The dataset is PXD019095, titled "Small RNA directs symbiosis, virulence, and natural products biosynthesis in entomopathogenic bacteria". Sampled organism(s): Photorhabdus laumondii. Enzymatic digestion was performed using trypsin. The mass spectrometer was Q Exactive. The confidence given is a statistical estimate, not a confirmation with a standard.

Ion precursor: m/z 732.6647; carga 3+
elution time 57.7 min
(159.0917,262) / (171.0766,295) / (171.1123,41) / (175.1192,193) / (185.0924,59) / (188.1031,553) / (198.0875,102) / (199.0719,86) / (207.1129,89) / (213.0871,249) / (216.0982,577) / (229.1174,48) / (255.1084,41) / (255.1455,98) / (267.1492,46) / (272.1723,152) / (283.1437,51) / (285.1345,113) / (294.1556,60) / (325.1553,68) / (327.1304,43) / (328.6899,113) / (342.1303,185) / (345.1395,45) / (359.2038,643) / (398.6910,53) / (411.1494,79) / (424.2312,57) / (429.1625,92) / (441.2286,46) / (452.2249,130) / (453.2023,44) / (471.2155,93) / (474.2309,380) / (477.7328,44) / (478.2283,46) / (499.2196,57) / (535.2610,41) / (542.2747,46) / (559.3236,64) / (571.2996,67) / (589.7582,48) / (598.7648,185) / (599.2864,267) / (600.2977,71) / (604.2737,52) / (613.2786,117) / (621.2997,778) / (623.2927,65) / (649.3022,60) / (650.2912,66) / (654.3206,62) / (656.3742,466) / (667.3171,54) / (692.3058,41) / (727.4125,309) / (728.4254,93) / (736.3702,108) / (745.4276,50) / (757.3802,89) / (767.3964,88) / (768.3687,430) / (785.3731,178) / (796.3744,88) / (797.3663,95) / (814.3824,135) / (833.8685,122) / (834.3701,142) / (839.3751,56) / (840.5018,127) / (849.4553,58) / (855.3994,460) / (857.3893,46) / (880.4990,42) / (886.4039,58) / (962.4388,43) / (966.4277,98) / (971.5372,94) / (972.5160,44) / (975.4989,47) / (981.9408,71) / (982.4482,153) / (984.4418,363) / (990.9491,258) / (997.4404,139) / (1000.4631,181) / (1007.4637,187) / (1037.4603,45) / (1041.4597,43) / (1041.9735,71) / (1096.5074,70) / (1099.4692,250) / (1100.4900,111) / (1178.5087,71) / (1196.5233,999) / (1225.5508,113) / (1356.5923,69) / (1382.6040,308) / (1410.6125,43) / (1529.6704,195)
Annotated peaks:
y1 175.1192
y2 272.1723
y3 359.2038
y4 474.2309
y5 621.2997
y6 768.3687
y7 855.3994
y8 984.4418
y9 1099.4692
y10 1196.5233
y10^2 598.7648
y11 1382.6040
y12 1529.6704
y13^2 833.8685
y16^2 962.4388
y17^2 990.9491
b2 216.0982
b7 667.3171
b8 814.3824
b9 1000.4631
y2-NH3 255.1455
y5-NH3 604.2737
y8-H2O 966.4277
y10-H2O 1178.5087
y10-H2O^2 589.7582
y17-H2O^2 981.9408
b2-H2O 198.0875
b2-NH3 199.0719
b3-H2O 255.1084
b7-H2O 649.3022
b7-NH3 650.2912
b7-H2O^2 325.1553
b8-H2O 796.3744
b8-H2O^2 398.6910
b9-H2O 982.4482
b13-H2O 1410.6125
a2 188.1031
int. SP 185.0924
int. PD 213.0871
int. HF 285.1345
int. GVH 294.1556
int. PDE 342.1303
int. PDES 429.1625
int. GVHF 441.2286
int. HFW 471.2155
immonium W 159.0917
y13^2+i 834.3701
y9+i 1100.4900
Likeliest peptide: NTGTGVHFWPDESFFDSPR - confident
Explained intensity: 67%
Bond coverage: 15 of 18
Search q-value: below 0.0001
From protein: DNA topoisomerase 4 subunit B (parE, A0A6L9JRN0)
Position in protein: 161-179
Another precursor seems to contribute: GPVEHDGFSAVEMIAPGVIDR (3+, m/z 732.70): y5 559.3236, y6 656.3742, b7 692.3058, y7 727.4125, b8 839.3751, y8 840.5018, y9 971.5372, b10 997.4404, b11 1096.5074, b12 1225.5508, b13 1356.5923